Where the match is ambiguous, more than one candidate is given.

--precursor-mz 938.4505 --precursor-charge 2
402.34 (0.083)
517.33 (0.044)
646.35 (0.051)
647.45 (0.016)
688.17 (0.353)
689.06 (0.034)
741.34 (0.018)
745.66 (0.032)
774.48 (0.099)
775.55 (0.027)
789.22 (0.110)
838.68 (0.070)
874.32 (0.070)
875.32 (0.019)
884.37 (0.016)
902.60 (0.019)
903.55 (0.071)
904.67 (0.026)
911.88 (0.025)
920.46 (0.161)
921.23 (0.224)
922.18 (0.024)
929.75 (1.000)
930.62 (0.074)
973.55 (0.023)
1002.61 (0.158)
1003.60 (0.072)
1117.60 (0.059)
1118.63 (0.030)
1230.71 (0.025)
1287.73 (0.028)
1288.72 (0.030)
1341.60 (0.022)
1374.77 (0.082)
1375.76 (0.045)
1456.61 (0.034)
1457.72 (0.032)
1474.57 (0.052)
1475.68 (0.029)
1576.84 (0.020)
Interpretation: EAVSDSGLDVEKEDLNR 99%
Chemical formula: C76H126N22O33
Matched intensity: 76%
Bonds covered: 11 of 16
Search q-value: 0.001
Protein match: 3-oxoacyl-[acyl-carrier-protein] synthase 2 (fabF, A0AA46YWZ5)
Location: 84-100
Organism: Bacteroides thetaiotaomicron
Observed mass: 1874.886 Da
Interpreted peaks:
402.34 → y3
517.33 → y4
774.48 → y6
903.55 → y7
1002.61 → y8
1117.60 → y9
1287.73 → y11
1374.77 → y12
688.17 → y12^2+
745.66 → y13^2+
1576.84 → y14
789.22 → y14^2+
838.68 → y15^2+
973.55 → b10
1474.57 → b14
741.34 → b8-H2O
1341.60 → b13-H2O
1456.61 → b14-H2O
929.75 → prec-H2O^2+
775.55 → y6 13C
904.67 → y7 13C
1003.60 → y8 13C
1118.63 → y9 13C
1375.76 → y12 13C
1475.68 → b14 13C

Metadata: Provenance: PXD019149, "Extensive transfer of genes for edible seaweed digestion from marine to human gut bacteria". Organism(s): Bacteroides thetaiotaomicron. Sample details: strain: 3731. The protein sample was treated with trypsin for digestion. What were the spectra measured on? LTQ Orbitrap Classic. MS2 resolution: low (0.5 m/z tolerance).